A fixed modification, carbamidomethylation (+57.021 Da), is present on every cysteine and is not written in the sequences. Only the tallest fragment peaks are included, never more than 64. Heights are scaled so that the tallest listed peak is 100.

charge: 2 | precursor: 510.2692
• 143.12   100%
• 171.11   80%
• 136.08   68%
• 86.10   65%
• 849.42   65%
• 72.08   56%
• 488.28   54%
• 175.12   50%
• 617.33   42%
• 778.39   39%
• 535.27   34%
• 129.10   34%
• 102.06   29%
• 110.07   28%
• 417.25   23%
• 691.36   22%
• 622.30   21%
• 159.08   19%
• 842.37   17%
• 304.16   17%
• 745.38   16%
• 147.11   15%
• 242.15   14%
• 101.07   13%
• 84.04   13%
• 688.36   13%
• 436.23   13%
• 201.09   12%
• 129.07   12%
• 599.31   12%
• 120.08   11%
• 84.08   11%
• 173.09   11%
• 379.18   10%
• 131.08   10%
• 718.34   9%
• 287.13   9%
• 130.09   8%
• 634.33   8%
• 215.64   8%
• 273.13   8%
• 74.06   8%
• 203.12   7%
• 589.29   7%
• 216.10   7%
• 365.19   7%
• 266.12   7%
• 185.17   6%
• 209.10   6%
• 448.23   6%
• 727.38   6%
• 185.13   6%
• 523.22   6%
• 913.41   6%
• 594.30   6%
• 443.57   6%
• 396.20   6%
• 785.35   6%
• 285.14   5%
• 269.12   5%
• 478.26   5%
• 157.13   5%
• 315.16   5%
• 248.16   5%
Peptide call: AVASGVSLCR (99%)
PTMs: only the fixed ones | Molecular formula: C41H74N14O14S | Precursor mass error: +0.9 ppm | Explained intensity: 46% | Cleavages seen: 6 of 9 | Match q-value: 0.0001 | Protein match: Leucyl aminopeptidase (Esi_0355_0015, D7FZ52) | Position in protein: 205-214 | Protein's organism: Ectocarpus siliculosus
Ions assigned: {"y1+": 175.12, "y3+": 448.23, "y4+": 535.27, "y6+": 691.36, "y7+": 778.39, "y8+": 849.42, "b2+": 171.11, "b3+": 242.15, "a2+": 143.12, "internal AS-CO": 131.08, "internal AS": 159.08, "internal ASG": 216.10, "internal VASG": 315.16, "V immonium": 72.08, "L/I immonium": 86.10}
Probably mixed in: VGGHAAEYGAEALER/3 at m/z 510.58, with y2+ 304.16, y3+ 417.25, y4+ 488.28, y5+ 617.33, b7+ 622.30, y6+ 688.36, y7+ 745.38, b8+ 785.35, b9+ 842.37

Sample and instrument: Source organism: Ectocarpus siliculosus. Sample conditions: strain: Ec32; material: histones from isolated nuclei; extract: acid-extracted histones, SDS-PAGE gel band, protease digest. Proteins were subjected to digestion with trypsin. Which instrument and fragmentation? Q Exactive HF-X and HCD.